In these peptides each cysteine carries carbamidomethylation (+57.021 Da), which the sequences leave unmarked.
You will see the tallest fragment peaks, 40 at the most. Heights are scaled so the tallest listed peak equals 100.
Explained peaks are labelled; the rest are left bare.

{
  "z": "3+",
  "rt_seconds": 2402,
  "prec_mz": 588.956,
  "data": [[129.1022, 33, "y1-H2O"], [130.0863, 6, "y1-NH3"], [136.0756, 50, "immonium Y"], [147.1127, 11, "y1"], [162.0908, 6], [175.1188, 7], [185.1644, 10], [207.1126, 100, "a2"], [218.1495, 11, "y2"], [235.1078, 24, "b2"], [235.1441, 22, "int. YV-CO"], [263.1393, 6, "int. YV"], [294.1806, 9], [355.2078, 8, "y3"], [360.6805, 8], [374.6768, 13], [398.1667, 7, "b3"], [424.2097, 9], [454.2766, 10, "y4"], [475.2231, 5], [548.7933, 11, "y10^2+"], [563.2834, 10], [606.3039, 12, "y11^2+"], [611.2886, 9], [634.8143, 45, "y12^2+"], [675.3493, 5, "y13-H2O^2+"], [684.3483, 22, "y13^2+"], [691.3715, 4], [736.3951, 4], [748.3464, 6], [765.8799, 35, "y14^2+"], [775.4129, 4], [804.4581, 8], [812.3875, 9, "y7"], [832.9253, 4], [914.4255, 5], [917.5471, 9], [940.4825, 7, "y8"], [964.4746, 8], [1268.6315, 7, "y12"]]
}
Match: SFYVGN(deam)GVKNEDVHAK
Match probability: 98%
Modified residues: deamidation on N6
Molecular formula: C78H117N21O26
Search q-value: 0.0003
Observed mass: 1763.846 Da

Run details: Proteins were cut into peptides with trypsin.